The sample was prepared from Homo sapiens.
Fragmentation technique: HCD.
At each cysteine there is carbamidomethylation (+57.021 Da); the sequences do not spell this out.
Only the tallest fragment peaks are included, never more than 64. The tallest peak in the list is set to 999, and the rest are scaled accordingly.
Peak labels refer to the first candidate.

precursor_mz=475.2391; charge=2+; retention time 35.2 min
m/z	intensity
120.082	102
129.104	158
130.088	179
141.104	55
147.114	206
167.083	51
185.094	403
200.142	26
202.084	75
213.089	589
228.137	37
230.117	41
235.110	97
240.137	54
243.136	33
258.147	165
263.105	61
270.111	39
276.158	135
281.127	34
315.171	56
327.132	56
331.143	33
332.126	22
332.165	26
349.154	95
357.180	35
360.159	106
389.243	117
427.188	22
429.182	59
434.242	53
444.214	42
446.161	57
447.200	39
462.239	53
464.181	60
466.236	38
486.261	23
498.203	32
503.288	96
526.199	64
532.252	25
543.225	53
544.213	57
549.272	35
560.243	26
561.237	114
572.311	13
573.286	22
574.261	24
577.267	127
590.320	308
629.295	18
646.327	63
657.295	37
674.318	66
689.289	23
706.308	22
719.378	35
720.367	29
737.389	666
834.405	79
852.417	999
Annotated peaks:
y1+ +K: 147.114
y2+ +E: 276.158
y3+ +L: 389.243
y4+ +N: 503.288
y5+ +S: 590.320
y6+ +F: 737.389
y7+ +D: 852.417
b2+ +PD: 213.089
b3+ +F: 360.159
b5+ +SN: 561.237
b6+ +L: 674.318
y1-H2O+: 129.104
y1-NH3+: 130.088
y2-H2O+: 258.147
y4-NH3+: 486.261
y5-H2O+: 572.311
y6-H2O+: 719.378
y6-NH3+: 720.367
y7-H2O+: 834.405
b4-H2O+: 429.182
b5-H2O+: 543.225
b5-NH3+: 544.213
b6-NH3+: 657.295
a2+: 185.094
a3+: 332.165
a6+: 646.327
prec-H2O++: 466.236
int NL-CO: 200.142
int SN: 202.084
int NL: 228.137
int FS: 235.110
int LE: 243.136
int DF: 263.105
int SNL: 315.171
int FSN-H2O: 331.143
int FSN: 349.154
int NLE: 357.180
int SNLE: 444.214
int FSNL: 462.239
int DFSN: 464.181
Imm-F: 120.082
Putative peptide: PDFSNLEK (99%)
Chemical formula: C42H64N10O15 | Calculated monoisotopic mass: 948.4553 Da | Error: +8.8 ppm | Cleavages seen: 7 of 7 | Protein: NudC domain-containing protein 2 (NUDCD2, Q8WVJ2)